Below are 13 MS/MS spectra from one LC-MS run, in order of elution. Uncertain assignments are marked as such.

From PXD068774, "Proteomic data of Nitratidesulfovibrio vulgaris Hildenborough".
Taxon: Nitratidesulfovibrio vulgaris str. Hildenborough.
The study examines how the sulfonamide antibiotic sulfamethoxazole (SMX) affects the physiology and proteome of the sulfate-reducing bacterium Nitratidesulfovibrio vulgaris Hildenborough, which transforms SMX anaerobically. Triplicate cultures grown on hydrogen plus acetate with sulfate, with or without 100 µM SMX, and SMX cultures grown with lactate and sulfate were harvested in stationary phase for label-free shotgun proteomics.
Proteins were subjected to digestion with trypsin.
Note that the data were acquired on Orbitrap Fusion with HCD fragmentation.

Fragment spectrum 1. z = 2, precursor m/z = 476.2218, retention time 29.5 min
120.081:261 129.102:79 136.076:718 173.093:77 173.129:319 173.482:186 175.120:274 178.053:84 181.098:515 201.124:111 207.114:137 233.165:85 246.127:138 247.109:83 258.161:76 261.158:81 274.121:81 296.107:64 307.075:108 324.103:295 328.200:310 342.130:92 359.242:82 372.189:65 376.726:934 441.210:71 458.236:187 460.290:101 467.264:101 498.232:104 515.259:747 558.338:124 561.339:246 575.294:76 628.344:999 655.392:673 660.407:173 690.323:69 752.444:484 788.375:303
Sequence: YC(cam)LGPGER (near certain)
Calculated mass: 950.4280 Da | Error: +1.1 ppm | Bonds covered: 5 of 7 | Source protein: 4-hydroxy-tetrahydrodipicolinate reductase (dapB, Q72BM6)
Peaks accounted for:
136.076 imm(Y)
175.120 y1
296.107 a2
324.103 b2
441.210 y4-NH3
458.236 y4
498.232 y5-NH3
515.259 y5
628.344 y6
788.375 y7

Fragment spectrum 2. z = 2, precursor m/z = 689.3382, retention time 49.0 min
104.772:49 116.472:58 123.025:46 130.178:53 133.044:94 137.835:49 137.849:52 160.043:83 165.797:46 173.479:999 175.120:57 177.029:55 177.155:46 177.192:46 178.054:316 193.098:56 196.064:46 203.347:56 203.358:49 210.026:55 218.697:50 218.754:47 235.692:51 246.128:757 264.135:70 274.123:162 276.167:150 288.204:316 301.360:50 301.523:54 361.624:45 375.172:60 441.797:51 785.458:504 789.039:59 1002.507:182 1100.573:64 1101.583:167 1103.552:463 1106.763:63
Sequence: C(cam)ITGC(cam)PVSVDIR with an M+1 precursor (likely)
Peaks accounted for:
133.044 a1
175.120 y1
246.128 a2
274.123 b2
288.204 y2
375.172 b3
785.458 y7
1002.507 y9
1103.552 y10

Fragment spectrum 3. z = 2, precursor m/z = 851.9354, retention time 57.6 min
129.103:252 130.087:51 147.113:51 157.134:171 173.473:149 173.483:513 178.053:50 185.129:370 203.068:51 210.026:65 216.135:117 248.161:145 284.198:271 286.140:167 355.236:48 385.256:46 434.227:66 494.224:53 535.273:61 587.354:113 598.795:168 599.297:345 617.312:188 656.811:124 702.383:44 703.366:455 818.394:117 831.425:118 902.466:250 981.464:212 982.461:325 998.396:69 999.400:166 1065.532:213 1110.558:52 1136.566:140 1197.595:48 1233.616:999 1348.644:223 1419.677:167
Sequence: ALVADPAYAEDTTPLR (near certain)
Calculated mass: 1701.8574 Da | Error: -0.7 ppm | Bonds covered: 11 of 15 | Source protein: Polyribonucleotide nucleotidyltransferase (pnp, Q72ER6)
Peaks accounted for:
157.134 a2
185.129 b2
284.198 b3
286.140 int VAD
355.236 b4
385.256 y3
587.354 y5
617.312 y11^2+
702.383 y6
831.425 y7
902.466 y8
1065.532 y9
1136.566 y10
1233.616 y11
1348.644 y12
1419.677 y13

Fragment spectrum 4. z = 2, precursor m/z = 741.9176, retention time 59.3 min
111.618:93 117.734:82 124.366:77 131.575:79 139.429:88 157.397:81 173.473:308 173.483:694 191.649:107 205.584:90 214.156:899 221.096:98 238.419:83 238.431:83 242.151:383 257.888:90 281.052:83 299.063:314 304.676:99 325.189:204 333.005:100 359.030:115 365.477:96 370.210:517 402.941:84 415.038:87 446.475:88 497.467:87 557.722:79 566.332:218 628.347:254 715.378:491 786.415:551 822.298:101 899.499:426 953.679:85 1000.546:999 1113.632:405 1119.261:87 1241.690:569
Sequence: (cam)-AIQITIASPENIR (likely)
Peaks accounted for:
214.156 a2
242.151 b2
370.210 b3
566.332 b5-H2O
628.347 y5
715.378 y6
786.415 y7
899.499 y8
1000.546 y9
1113.632 y10
1241.690 y11

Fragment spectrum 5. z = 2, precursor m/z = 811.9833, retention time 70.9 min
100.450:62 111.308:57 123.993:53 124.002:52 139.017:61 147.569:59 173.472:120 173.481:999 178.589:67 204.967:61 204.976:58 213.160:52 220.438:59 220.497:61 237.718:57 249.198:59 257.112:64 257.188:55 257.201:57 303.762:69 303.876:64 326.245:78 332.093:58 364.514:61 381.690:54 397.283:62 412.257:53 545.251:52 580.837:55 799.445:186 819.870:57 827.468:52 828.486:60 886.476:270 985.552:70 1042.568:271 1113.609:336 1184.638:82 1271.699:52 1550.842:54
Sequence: LVILAAGVSPNTQLAR (near certain)
Calculated mass: 1621.9515 Da | Error: +0.3 ppm | Bonds covered: 8 of 15 | Source protein: Pyridine nucleotide-disulfide oxidoreductase (DVU_3212, Q726E1)
Peaks accounted for:
213.160 b2
326.245 b3
397.283 int VILA
799.445 y7
886.476 y8
985.552 y9
1042.568 y10
1113.609 y11
1184.638 y12

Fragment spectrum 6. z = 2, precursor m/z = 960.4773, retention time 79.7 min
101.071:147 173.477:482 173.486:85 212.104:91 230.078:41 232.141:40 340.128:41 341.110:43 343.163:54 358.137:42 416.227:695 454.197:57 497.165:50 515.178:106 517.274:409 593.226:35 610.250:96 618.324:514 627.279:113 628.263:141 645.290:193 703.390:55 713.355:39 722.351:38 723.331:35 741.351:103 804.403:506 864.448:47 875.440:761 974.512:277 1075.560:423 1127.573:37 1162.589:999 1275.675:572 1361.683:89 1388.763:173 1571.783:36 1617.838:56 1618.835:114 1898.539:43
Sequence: SSQN(deam)NLLSTVAWTTPSGR (likely); SSQNN(deam)LLSTVAWTTPSGR (long shot)
Source protein: Glycerol kinase (glpK, Q726H4)
Peaks accounted for for the leading candidate:
101.071 imm(Q)
230.078 int N(deam)N
232.141 y2
343.163 int N(deam)NL
358.137 int QN(deam)N
416.227 y4
515.178 b5-NH3
517.274 y5
618.324 y6
627.279 b6-H2O
628.263 b6-NH3
645.290 b6
741.351 b7-NH3
804.403 y7
864.448 y16-H2O^2+
875.440 y8
974.512 y9
1075.560 y10
1162.589 y11
1275.675 y12
1388.763 y13
1617.838 y15

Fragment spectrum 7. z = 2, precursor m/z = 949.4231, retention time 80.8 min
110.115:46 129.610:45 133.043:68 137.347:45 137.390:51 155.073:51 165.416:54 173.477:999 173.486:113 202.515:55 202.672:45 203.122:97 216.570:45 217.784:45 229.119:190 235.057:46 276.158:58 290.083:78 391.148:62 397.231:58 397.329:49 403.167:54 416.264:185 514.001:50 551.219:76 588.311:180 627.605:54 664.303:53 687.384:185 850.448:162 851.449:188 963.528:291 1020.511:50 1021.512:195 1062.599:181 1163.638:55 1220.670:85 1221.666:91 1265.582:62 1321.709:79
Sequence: MVC(cam)ELDEPFILC(cam)N(deam)EK (very likely)
Calculated mass: 1896.8308 Da | Error: +0.5 ppm | Bonds covered: 6 of 14 | Source protein: Chaperonin GroEL (groEL, Q72AL6)
Peaks accounted for:
133.043 imm(C(cam))
203.122 a2
276.158 y2
391.148 b3
551.219 y4
664.303 y5
1021.512 y8
1265.582 y10

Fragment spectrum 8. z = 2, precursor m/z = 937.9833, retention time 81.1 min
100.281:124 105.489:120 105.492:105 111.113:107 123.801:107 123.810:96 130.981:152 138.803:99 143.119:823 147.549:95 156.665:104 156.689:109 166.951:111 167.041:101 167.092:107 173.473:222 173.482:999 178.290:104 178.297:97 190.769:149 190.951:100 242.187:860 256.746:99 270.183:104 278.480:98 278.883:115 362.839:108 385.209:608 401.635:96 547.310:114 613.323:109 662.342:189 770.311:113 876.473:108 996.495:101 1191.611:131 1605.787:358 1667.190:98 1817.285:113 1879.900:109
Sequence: (cam)-IVDIDADTVTLDLGETK (long shot)
Peaks accounted for:
143.119 a1
242.187 a2
270.183 b2
385.209 b3
547.310 y5
613.323 b5
662.342 y6
876.473 y8
1191.611 y11
1605.787 y15

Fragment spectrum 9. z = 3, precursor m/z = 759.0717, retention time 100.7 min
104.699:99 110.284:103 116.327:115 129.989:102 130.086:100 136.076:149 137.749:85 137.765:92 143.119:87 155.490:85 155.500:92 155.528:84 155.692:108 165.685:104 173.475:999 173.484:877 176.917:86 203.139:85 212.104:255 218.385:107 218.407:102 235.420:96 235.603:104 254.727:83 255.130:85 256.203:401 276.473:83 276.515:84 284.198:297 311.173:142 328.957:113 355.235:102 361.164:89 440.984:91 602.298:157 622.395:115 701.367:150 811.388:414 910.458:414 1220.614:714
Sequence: (cam)-LLAPLGYGNVPNVVTSAEFEK (long shot)
Peaks accounted for:
130.086 y1-NH3
136.076 imm(Y)
143.119 a1
256.203 a2
284.198 b2
311.173 int NVP
355.235 b3
602.298 y11-NH3^2+
622.395 b6
811.388 y7
910.458 y8
1220.614 y11

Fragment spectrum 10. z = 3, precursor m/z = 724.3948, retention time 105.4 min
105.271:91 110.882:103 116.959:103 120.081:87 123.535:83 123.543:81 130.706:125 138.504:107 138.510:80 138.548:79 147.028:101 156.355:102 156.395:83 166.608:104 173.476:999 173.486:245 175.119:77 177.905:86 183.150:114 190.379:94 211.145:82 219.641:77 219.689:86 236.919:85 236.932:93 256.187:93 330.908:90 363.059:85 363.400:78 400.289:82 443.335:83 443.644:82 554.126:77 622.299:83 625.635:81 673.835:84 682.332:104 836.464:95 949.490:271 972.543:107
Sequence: AALPLLDLGGAASAPAVHDTPGR with an M+1 precursor (toss-up)
Peaks accounted for:
175.119 y1
673.835 y15-NH3^2+
682.332 y6
949.490 y9

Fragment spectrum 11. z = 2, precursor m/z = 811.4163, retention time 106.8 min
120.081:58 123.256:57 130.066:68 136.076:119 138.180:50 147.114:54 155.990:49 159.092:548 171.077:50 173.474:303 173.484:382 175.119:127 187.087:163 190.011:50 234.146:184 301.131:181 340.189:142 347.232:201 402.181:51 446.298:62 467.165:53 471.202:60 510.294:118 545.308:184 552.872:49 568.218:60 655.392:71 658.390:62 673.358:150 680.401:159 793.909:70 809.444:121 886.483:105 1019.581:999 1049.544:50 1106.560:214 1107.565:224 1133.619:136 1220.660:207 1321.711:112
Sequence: GGWTSNPLESFVLSK (near certain)
Calculated mass: 1620.8148 Da | Error: +2.0 ppm | Bonds covered: 10 of 14 | Source protein: UPF0324 membrane protein DVU_0943 (DVU_0943, Q72DI6)
Peaks accounted for:
120.081 imm(F)
147.114 y1
159.092 imm(W)
234.146 y2
301.131 b3
340.189 int PLE
347.232 y3
402.181 b4
446.298 y4
471.202 b5-H2O
510.294 y9^2+
673.358 int PLESFV
680.401 y6
809.444 y7
1019.581 y9
1133.619 y10
1220.660 y11
1321.711 y12

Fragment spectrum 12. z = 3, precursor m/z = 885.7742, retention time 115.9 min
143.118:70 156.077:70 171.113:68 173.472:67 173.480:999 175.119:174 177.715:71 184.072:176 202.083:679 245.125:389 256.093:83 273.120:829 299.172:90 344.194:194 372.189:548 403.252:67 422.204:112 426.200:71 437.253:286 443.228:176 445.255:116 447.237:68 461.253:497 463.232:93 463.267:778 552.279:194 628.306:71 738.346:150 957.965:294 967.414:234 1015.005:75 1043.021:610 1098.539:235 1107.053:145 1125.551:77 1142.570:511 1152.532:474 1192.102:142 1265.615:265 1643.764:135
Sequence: (cam)-SGAVAQGLSAINTYLGKNDADDYVR (likely)
Peaks accounted for:
143.118 int AV-CO
171.113 int AV
175.119 y1
184.072 b2-H2O
202.083 b2
245.125 a3
273.120 b3
299.172 int VAQ
344.194 a4
372.189 b4
437.253 y3
443.228 b5
552.279 y4
628.306 b7
738.346 y6
957.965 y17^2+
967.414 y8
1043.021 y19^2+
1098.539 y20-NH3^2+
1107.053 y20^2+
1142.570 y21^2+
1152.532 y10
1192.102 y22^2+
1265.615 y11
1643.764 y14

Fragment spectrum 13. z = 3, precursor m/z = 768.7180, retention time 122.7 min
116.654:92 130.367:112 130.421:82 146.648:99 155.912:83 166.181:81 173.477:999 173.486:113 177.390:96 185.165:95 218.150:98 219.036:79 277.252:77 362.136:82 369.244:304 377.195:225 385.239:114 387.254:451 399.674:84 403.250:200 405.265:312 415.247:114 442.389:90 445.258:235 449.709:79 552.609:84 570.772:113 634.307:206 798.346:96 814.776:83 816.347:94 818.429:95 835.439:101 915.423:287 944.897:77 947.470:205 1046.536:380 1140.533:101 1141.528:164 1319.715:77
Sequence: READEGASVVGSVVEAISDVDAK with an M+1 precursor (very likely)
Calculated mass: 2302.1288 Da | Bonds covered: 7 of 22 | Source protein: Methyl-accepting chemotaxis protein (DVU_0608, Q72EH0)
Peaks accounted for:
218.150 y2
399.674 b8-H2O^2+
570.772 b12-H2O^2+
634.307 y6
798.346 b8-H2O
816.347 b8
818.429 y8
835.439 b17^2+
915.423 b9
947.470 y9
1046.536 y10
1140.533 b12-H2O
1141.528 b12-NH3